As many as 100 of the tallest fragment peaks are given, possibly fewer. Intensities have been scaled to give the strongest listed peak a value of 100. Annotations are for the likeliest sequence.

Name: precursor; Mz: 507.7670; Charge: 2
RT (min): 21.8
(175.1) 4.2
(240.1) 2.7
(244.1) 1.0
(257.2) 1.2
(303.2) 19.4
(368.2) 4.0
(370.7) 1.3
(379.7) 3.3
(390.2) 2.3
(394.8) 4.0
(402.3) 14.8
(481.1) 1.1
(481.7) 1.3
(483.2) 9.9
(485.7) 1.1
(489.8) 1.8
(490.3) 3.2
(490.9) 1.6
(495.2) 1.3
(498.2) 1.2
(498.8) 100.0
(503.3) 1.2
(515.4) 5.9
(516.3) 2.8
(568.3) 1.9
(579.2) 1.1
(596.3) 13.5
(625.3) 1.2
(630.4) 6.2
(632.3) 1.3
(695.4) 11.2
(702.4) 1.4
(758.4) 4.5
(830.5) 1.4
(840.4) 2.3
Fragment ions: 175.1: y1 +R, 303.2: y2 +Q, 402.3: y3 +V, 515.4: y4 +L, 630.4: y5 +D, 758.4: y6 +Q, 379.7: y6(2+), 840.4: b7, 240.1: b2-NH3, 368.2: b3-NH3, 483.2: b4-NH3, 596.3: b5-NH3, 695.4: b6-NH3, 498.8: precursor-H2O(2+), 516.3: y4 iso1
Proposed peptide: QQQDLVQR
Probability correct: 0.99
Not ruled out: none in contention
Modifications: none
Calculated monoisotopic mass: 1013.5254 Da
Precursor mass error: -5.9 ppm
Share of listed intensity explained: 87%
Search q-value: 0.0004
Protein: Centrosomal protein of 162 kDa (AB1Y20_020749, A0AB34JYA7)
Position in protein: 117-124
Taxon: Prymnesium parvum
Precursor neutral mass: 1013.519 Da

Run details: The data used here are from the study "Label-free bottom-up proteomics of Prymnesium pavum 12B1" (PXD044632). Material from Prymnesium parvum was analysed. Sample conditions: strain: 12B1; material: lyophilized cell pellet; extract: tryptic peptides (urea/SDS lysate). Digestion was done with trypsin. Spectra were recorded on Orbitrap Fusion using CID fragmentation. Fragment tolerance: 0.5 m/z.